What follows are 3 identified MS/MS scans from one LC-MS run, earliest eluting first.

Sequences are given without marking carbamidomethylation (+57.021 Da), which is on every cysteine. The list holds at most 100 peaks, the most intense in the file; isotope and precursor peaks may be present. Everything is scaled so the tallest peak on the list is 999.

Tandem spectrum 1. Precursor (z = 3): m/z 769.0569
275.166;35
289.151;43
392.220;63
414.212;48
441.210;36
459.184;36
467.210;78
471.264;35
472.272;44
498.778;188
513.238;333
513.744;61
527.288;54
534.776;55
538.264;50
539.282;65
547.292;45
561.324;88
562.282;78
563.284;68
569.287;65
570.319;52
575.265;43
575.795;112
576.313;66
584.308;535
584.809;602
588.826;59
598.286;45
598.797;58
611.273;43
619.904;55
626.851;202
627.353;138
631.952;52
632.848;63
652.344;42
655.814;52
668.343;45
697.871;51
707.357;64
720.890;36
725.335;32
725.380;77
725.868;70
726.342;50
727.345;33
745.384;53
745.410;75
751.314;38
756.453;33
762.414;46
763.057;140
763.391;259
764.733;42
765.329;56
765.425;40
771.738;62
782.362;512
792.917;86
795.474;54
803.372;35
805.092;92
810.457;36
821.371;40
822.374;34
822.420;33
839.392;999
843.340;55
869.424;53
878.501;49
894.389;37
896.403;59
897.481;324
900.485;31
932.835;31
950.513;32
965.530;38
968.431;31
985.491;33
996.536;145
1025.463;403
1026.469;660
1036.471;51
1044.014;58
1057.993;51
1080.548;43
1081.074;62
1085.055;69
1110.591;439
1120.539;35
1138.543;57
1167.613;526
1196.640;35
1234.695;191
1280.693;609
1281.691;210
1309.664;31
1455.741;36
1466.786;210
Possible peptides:
  NSIRPTLDVNGIWGGYTGEGAK - 0.99
Modified residues: none | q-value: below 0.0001 | Residues the ladder does not order: N1-R4, T6-D8, T17-E19, G20-K22
Ion assignments:
275.166 y(3)
414.212 GIWG internal
471.264 b(4)
498.778 b(9)++
513.238 y(10)++
513.744 y(10)++ isotope
547.292 b(10)-NH3++
562.282 y(6)
575.795 b(11)-NH3++
584.308 b(11)++
584.809 b(11)++ isotope
598.286 y(12)++
652.344 b(6)-NH3
725.335 y(7)
725.380 b(13)-NH3++
762.414 b(14)++
763.057 precursor-H2O+++
763.391 precursor-NH3+++
765.329 y(8)-NH3
765.425 b(7)-NH3
782.362 y(8)
821.371 y(9)-H2O
822.374 y(9)-H2O isotope
839.392 y(9)
869.424 y(17)++
897.481 b(8)
996.536 b(9)
1025.463 y(10)
1044.014 y(20)-NH3++
1110.591 b(10)
1120.539 y(11)-H2O
1138.543 y(11)
1167.613 b(11)
1280.693 b(12)
1281.691 b(12) isotope
1466.786 b(13)

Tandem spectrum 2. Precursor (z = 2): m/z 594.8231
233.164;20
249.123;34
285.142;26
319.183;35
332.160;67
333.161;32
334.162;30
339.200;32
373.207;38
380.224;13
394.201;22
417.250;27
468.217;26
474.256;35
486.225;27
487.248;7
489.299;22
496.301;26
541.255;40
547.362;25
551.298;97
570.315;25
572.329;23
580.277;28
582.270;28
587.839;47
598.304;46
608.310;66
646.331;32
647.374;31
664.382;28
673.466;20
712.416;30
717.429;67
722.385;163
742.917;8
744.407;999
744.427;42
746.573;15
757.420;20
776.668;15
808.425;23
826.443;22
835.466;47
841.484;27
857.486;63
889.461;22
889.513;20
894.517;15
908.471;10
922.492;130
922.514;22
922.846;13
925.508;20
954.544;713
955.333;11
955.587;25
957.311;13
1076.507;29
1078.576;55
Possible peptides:
  SFPIPNWSIK - 0.90
Modified residues: none | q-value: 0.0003 | Residues the ladder does not order: P5-K10
Ion assignments:
332.160 b(3)
333.161 b(3) isotope
551.298 y(9)++
744.407 y(6)
857.486 y(7)
954.544 y(8)

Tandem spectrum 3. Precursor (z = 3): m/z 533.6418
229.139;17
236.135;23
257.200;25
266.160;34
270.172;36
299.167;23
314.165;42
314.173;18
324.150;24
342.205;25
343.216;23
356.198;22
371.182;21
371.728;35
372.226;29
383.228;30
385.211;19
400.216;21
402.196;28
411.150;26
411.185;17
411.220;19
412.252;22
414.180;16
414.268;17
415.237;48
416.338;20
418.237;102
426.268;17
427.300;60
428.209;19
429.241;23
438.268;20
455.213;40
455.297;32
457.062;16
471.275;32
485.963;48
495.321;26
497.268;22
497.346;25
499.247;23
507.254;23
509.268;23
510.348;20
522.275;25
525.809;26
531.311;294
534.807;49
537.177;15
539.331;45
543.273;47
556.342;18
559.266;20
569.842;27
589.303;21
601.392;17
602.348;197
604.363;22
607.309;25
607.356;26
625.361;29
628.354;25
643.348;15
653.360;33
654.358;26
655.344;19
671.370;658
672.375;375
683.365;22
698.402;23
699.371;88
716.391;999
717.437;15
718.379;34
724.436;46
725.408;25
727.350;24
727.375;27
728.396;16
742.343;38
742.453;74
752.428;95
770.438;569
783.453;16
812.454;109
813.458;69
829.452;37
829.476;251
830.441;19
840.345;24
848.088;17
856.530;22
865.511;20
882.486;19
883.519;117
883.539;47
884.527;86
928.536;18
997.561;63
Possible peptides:
  KGVGLTDVINAIEAAK - 0.99
Modified residues: none | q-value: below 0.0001 | Residues the ladder does not order: K1-L5, I12-K16
Ion assignments:
257.200 a(3)
266.160 y(5)++
400.216 y(4)-H2O
412.252 INAI internal
415.237 y(8)++
427.300 a(5)
438.268 b(5)-NH3
455.297 b(5)
531.311 y(5)
556.342 b(6)
602.348 y(6)
653.360 b(7)-H2O
654.358 b(7)-H2O isotope
671.370 b(7)
672.375 b(7) isotope
698.402 y(14)-H2O++
699.371 y(7)-NH3
716.391 y(7)
718.379 b(15)-NH3++
752.428 b(8)-H2O
770.438 b(8)
812.454 y(8)-NH3
813.458 y(8)-NH3 isotope
829.476 y(8)
865.511 b(9)-H2O
883.519 b(9)
884.527 b(9) isotope
928.536 y(9)
997.561 b(10)

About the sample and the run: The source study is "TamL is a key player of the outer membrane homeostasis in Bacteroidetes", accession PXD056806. This sample is of Flavobacterium johnsoniae origin. Digested with trypsin. Instrument | timsTOF Pro.